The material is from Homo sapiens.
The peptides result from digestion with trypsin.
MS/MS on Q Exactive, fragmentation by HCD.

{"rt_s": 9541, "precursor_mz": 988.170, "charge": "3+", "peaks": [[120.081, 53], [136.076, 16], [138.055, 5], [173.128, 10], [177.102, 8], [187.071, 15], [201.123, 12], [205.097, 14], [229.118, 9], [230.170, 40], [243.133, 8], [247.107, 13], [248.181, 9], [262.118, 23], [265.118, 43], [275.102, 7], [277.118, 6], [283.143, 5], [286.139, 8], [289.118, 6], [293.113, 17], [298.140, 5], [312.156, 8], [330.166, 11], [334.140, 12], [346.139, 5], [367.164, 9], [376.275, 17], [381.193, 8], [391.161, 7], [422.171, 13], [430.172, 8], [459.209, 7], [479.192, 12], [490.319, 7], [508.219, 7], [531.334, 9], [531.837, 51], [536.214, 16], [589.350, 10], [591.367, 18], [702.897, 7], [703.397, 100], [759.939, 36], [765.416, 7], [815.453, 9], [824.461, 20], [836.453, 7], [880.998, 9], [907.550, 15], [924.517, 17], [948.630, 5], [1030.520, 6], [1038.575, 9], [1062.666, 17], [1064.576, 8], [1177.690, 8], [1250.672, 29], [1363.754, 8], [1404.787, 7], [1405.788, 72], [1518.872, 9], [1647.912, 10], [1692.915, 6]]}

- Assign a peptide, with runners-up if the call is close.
  EYFGGFGEVESIELPMDNK[TMT6plex]TNK[TMT6plex]
Certainty: very high
Not ruled out: none

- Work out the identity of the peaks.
  120.081 immonium F | 136.076 immonium Y | 173.128 SI-CO internal | 177.102 FG-CO internal | 187.071 GE internal | 201.123 SI internal | 205.097 FG internal | 229.118 EV internal | 230.170 whole tag | 243.133 IE internal | 262.118 FGG internal | 265.118 a2 | 275.102 b2-H2O | 286.139 GEV internal | 293.113 b2 | 312.156 ESI-H2O internal | 330.166 ESI internal | 334.140 FGE internal | 376.275 y1 | 391.161 GFGE internal | 422.171 b3-H2O | 459.209 ESIE internal | 479.192 b4-H2O | 490.319 y2 | 531.837 y5(2+) | 536.214 b5-H2O | 589.350 y6(2+) | 591.367 y3 | 703.397 y8(2+) | 759.939 y9(2+) | 815.453 y10-H2O(2+) | 824.461 y10(2+) | 880.998 y11(2+) | 924.517 y12(2+) | 948.630 y4 | 1038.575 y14(2+) | 1062.666 y5 | 1177.690 y6 | 1405.788 y8 | 1518.872 y9 | 1647.912 y10

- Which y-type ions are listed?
  y1, y2, y3, y4, y5, y6, y8, y9, y10, y11, y12 and y14.

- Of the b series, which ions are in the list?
  b2.

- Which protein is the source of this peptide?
  Heterogeneous nuclear ribonucleoprotein D0 (HNRNPD, Q14103), residues 200 to 221.

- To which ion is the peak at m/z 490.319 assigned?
  What appears at m/z 490.319 is y2, namely the last 2 residues (NK), charge 1+.